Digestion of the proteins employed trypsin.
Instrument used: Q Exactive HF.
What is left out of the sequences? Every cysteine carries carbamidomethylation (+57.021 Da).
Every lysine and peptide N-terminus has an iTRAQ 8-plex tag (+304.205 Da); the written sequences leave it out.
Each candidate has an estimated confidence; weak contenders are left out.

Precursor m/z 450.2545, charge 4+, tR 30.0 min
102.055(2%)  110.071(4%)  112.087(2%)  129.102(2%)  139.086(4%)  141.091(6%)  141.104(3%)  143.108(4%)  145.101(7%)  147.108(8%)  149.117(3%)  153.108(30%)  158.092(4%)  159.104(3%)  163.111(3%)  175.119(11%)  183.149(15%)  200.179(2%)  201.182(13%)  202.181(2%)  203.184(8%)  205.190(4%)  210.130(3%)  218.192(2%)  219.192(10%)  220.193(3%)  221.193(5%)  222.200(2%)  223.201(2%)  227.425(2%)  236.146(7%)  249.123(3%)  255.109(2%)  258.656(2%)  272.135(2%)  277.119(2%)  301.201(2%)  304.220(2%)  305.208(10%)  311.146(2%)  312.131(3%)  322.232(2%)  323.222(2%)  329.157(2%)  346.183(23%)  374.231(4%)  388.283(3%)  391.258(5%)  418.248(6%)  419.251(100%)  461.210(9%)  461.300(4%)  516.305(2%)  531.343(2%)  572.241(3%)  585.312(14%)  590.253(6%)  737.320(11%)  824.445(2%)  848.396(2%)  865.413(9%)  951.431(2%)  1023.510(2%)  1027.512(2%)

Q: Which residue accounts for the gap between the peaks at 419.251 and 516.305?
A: The gap comes to 97.054. The residue that fits is proline (P), residue mass 97.053.

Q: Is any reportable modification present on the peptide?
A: No, none to report.

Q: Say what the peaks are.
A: [(419.25, "b1"), (346.18, "y3"), (585.31, "y7^2"), (175.12, "y1"), (737.32, "y6"), (461.21, "y4"), (590.25, "y5"), (391.26, "a1"), (158.09, "y1-NH3"), (572.24, "y5-H2O"), (249.12, "int FE-CO"), (516.31, "b2"), (102.06, "E immonium"), (329.16, "y3-NH3"), (112.09, "R-NH3 immonium"), (277.12, "int FE"), (824.45, "int KFED"), (272.14, "y2-NH3"), (531.34, "b4^2")]

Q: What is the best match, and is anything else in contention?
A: NPIKFEDGNR
Estimated confidence: near certain, 99%
Other candidates: none

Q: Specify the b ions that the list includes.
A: b1, b2 and b4.

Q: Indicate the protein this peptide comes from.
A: Protein disulfide-isomerase (A0A8C2N8U2), residues 732 to 741; the same sequence is also encoded elsewhere (other genes: 1).

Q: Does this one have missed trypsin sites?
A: Yes: after K4 (1 in all).